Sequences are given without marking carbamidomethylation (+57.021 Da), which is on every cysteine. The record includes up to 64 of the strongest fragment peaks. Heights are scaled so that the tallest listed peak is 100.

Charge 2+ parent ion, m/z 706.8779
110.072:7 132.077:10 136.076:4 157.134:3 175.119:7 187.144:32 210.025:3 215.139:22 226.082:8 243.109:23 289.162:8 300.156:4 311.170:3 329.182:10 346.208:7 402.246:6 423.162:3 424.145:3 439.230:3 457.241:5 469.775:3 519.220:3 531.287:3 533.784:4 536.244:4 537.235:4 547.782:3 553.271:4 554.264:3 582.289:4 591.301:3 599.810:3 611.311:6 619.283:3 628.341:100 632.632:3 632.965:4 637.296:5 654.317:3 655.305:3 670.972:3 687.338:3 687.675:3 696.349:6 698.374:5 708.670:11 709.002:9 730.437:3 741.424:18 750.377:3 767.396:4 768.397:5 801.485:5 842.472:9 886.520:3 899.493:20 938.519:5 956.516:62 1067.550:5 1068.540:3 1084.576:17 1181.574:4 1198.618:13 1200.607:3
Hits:
1. TLNQGGTIPEINR (almost certain, 99%)
PTMs: none | Theoretical neutral mass: 1411.7419 Da | Mass error: -0.5 ppm | Share of listed intensity explained: 70% | Bond coverage: 11 of 12 | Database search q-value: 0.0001 | Source protein: Sll0752 protein (sll0752, Q55627) | Residues: 80-92
Identified fragments:
628.341 → y(5)
956.516 → y(9)
187.144 → a(2)
243.109 → int(NQ)
215.139 → b(2)
899.493 → y(8)
741.424 → y(6)
1084.576 → y(10)
1198.618 → y(11)
329.182 → b(3)
842.472 → y(7)
289.162 → y(2)
175.119 → y(1)
402.246 → y(3)
611.311 → y(5)-NH3
457.241 → b(4)
1067.550 → y(10)-NH3
533.784 → y(10)-H2O²⁺
553.271 → b(6)-H2O
654.317 → b(7)-H2O
311.170 → b(3)-H2O
439.230 → b(4)-H2O
599.810 → y(11)²⁺
655.305 → b(7)-NH3
531.287 → y(4)
591.301 → y(11)-NH3²⁺

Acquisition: The analysed material came from Synechocystis sp. PCC 6803 substr. GT-S. Sample conditions: treatment: BS3 chemical cross-linking. Digest: trypsin. The measurements were made on Q Exactive HF.